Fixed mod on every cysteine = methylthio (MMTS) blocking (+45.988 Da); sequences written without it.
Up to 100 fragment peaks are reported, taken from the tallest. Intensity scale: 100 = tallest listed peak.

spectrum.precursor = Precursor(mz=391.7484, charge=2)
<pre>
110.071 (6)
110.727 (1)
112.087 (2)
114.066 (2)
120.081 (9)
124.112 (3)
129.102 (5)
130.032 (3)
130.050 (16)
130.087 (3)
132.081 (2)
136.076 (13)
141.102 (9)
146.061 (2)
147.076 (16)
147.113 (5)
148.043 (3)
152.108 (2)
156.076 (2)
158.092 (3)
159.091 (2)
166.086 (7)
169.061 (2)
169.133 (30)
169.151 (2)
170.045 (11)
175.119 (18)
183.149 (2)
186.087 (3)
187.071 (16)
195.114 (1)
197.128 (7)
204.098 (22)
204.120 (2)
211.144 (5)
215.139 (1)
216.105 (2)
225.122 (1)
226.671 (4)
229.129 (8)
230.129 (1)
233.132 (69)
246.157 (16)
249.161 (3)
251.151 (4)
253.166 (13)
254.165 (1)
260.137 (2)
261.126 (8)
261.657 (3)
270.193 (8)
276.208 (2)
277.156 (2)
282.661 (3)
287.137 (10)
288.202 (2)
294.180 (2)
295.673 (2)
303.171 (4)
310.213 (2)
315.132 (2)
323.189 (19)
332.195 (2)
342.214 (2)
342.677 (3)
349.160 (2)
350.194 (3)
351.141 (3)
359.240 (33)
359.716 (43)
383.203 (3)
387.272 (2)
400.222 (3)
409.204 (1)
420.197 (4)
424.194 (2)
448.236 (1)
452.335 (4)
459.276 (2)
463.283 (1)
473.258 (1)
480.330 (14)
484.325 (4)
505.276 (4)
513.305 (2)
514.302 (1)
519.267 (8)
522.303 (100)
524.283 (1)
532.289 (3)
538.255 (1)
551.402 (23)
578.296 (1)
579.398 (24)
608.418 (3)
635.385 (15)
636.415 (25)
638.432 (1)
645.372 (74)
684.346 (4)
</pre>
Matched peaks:
147.076 y1+ +Q
204.098 y2+ +G
303.171 y3+ +V
513.305 y5+ +PL
270.193 b2+ +IR
480.330 b4+ +PL
579.398 b5+ +V
636.415 b6+ +G
130.050 y1-NH3+
186.087 y2-H2O+
187.071 y2-NH3+
253.166 b2-NH3+
452.335 a4+
551.402 a5+
112.087 Imm-R-NH3
Sequence: IRPLVGQ - 85%; alternatively something else - 15%
Mods: none
Molecular formula: C35H63N11O9
Precursor error: +1.6 ppm
Matched intensity: 22%
Protein: Fibrinogen alpha chain (Fga, P06399)
Location: 776-782
Organism: Rattus norvegicus
Observed mass: 781.482 Da

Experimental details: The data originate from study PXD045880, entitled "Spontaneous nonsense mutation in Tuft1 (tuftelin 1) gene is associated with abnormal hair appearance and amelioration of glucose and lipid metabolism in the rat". The sample was obtained from Rattus norvegicus. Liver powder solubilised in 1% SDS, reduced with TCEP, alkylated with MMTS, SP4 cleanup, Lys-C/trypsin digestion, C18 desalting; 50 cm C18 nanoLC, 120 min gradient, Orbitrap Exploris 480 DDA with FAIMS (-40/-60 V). Sample details: strain: BXH6 recombinant inbred; material: liver; genotype: wild type. Proteins were digested with trypsin. Peptides were fragmented with HCD and the spectra were recorded on Orbitrap Exploris 480.